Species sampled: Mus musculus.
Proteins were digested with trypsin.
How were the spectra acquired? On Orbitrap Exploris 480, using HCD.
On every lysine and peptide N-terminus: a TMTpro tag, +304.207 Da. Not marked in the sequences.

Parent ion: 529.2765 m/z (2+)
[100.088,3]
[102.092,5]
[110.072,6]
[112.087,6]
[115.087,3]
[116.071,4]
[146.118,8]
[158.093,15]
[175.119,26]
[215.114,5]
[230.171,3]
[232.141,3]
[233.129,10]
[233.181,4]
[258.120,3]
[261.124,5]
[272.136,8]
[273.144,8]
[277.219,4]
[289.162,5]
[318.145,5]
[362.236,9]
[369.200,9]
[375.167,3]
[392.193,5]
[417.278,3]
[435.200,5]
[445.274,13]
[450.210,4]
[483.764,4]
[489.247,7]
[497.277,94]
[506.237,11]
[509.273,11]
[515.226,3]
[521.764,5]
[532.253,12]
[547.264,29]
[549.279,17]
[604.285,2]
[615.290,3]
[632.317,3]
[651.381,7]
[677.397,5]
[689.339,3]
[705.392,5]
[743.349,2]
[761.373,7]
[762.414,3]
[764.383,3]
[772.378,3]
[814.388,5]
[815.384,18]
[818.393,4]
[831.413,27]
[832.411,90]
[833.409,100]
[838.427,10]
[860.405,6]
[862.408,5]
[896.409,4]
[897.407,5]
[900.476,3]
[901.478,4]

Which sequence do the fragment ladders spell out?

The precursor, m/z 529.2765 with charge state 2+, has neutral mass 1056.538 Da.

Stepping through the y ions from the C-terminus, beginning from water plus a proton (19.018):
y1 175.119: +156.101 = R
y2 232.141: +57.022 = G
y3 289.162: +57.021 = G
y5 549.279: +260.117 = a gap (could be L/I + M(+15.99), or P + Y, in either order)
MH+ exceeds the last y ion by 508.27, corresponding to a gap (could be C + T, or G + M(+15.99), after taking off the terminal +304.21, in either order)

b ions read from the N-terminal end; the starting point is a proton (1.007):
b1 362.236: +361.229 = G with the terminal +304.21
b2 509.273: +147.037 = M(+15.99)

Partial sequence: GM(+15.99)[gap 260.117]GGR.

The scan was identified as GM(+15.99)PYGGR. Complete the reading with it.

The gap of 260.117 is PY, calculated 260.116.
The whole peptide comes to 1056.535 Da, against 1056.538 measured.

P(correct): 0.99
Fragment matches:
- p-CH4SO(2+), 497.277
- y1, 175.119
- y5, 549.279
- y1-NH3, 158.093
- b2-CH4SO, 445.274
- y5-NH3, 532.253
- b2, 509.273
- b1, 362.236
- y3-NH3, 272.136
- Imm-R-NH3, 112.087
- b4-CH4SO, 705.392
- y2-NH3, 215.114
- y4-NH3, 435.200
- y3, 289.162
- y6-CH4SO, 632.317
- b5-CH4SO, 762.414
- y2, 232.141